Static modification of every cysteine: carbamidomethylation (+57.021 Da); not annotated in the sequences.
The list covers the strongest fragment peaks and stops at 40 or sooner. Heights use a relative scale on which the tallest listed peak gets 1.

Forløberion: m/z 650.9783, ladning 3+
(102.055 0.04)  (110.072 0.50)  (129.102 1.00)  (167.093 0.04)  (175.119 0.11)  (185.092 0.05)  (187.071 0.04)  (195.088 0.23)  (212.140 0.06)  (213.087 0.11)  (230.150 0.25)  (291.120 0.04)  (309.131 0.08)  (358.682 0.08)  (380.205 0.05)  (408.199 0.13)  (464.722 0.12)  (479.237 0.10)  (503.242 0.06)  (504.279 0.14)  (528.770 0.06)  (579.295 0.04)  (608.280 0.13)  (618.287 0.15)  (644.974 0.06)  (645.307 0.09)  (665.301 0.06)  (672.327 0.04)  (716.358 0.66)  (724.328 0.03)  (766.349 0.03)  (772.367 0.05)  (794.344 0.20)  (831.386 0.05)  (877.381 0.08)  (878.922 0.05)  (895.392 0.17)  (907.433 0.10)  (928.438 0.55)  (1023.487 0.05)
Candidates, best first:
- HGNVAEGETKPDPDVTER: 99%
PTMs: none | Molecular formula: C80H127N25O32 | Theoretical neutral mass: 1949.9079 Da | Precursor mass error: +2.6 ppm | From protein: Hemopexin (HPX, P02790) | Measured neutral mass: 1949.913 Da | Residues the ladder does not order: P13-D14, V15-E17
Marked peaks: 175.119 = y1, 504.279 = y4, 716.358 = y6, 358.682 = y6^2, 831.386 = y7, 928.438 = y8, 464.722 = y8^2, 528.770 = y9^2, 579.295 = y10^2, 672.327 = y12^2, 772.367 = y14^2, 878.922 = y16^2, 907.433 = y17^2, 195.088 = b2, 309.131 = b3, 408.199 = b4, 479.237 = b5, 608.280 = b6, 665.301 = b7, 794.344 = b8, 895.392 = b9, 1023.487 = b10, 618.287 = b12^2, 724.328 = b14^2, 291.120 = b3-H2O, 877.381 = b9-H2O, 503.242 = b10-H2O^2, 167.093 = a2, 380.205 = a4, 766.349 = a8, 644.974 = p-H2O^3, 645.307 = p-NH3^3, 185.092 = int(PD-CO), 187.071 = int(EG), 212.140 = int(TK-H2O), 213.087 = int(PD), 230.150 = int(TK), 102.055 = immonium E, 110.072 = immonium H

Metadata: The specimen is from Homo sapiens. Fragmentation = HCD.